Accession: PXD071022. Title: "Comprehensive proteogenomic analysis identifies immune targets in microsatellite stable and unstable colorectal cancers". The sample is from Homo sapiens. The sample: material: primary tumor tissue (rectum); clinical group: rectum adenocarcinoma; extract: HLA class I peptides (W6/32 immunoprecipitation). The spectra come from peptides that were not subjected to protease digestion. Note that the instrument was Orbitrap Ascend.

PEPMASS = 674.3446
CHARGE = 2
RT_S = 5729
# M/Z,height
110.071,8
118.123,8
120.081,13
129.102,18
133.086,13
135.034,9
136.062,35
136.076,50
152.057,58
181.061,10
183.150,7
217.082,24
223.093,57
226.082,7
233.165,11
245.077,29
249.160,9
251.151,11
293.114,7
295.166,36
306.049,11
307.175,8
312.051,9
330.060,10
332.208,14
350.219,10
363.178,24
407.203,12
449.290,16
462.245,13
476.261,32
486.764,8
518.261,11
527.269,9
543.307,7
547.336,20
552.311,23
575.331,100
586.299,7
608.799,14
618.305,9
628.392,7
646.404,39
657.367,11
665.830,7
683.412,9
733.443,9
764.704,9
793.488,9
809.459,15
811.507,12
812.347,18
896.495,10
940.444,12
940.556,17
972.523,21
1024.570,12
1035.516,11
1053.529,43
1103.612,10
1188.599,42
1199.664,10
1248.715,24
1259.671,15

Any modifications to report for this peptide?
Negative.

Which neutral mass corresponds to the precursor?
From (m/z − 1.00728) × 2 we get 1346.675 Da.

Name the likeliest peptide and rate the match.
DEYEKFKLYL
Confidence in the match: confident

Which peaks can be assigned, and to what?
136.076 = immonium Y; 1053.529 = b8; 295.166 = y2; 245.077 = b2; 217.082 = a2; 552.311 = y8++; 812.347 = b6; 940.556 = y7; 608.799 = b9++; 120.081 = immonium F; 940.444 = b7; 811.507 = y6; 518.261 = b8-H2O++; 1035.516 = b8-H2O; 1103.612 = y8; 527.269 = b8++; 683.412 = y5; 543.307 = y8-H2O++; 665.830 = parent-NH3++

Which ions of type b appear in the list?
b2, b6, b7, b8 and b9.